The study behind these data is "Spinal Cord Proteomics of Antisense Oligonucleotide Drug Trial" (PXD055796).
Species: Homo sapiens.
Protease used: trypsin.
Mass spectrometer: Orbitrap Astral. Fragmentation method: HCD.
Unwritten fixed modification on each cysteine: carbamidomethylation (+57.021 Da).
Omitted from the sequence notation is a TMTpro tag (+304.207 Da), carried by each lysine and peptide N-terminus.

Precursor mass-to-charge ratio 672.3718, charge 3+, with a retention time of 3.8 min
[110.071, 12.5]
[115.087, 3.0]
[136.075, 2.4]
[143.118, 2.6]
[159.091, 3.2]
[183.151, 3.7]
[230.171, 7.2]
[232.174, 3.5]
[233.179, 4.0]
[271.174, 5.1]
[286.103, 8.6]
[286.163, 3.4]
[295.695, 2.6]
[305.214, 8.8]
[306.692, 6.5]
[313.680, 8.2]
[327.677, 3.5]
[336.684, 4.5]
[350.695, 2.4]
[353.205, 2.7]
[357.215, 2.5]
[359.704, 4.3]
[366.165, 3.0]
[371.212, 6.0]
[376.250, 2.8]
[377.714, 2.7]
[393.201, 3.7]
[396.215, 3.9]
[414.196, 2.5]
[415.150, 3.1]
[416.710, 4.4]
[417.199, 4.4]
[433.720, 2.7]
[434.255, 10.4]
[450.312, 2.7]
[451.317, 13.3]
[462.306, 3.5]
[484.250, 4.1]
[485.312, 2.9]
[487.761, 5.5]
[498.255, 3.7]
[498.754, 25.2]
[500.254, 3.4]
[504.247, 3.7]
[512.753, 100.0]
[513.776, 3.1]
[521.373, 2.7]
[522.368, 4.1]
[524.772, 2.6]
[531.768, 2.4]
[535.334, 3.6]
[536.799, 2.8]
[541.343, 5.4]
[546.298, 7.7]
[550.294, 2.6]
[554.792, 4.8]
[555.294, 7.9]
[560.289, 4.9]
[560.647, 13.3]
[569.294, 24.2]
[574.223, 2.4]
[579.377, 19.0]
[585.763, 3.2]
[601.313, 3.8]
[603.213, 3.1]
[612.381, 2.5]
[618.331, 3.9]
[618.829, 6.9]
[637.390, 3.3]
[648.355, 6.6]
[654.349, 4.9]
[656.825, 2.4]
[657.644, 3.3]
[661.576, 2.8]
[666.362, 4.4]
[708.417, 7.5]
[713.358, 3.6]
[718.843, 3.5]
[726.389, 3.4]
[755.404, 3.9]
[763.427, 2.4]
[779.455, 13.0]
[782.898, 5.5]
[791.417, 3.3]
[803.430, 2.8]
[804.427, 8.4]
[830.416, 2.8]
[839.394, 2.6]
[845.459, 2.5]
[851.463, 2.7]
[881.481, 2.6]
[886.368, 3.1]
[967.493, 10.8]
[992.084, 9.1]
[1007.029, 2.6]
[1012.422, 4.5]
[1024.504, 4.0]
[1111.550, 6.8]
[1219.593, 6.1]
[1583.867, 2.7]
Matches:
- VHAEN[-17.0265]GELVAEGAK (confidence 0.70)
- another sequence or form (confidence 0.30)
Measured neutral mass: 2014.094 Da
Interpreted peaks: {"Imm-H": 110.071, "b2++": 271.174, "intact tag": 305.214, "b3++": 306.692, "b4++": 371.212, "y1": 451.317, "b7++": 512.753, "b2": 541.343, "b8-H2O++": 560.289, "b8++": 569.294, "y3": 579.377, "b3": 612.381, "b9++": 618.829, "b10++": 654.349, "p-H2O+++": 666.362, "y4": 708.417, "y5": 779.455, "b13++": 782.898, "b7": 1024.504}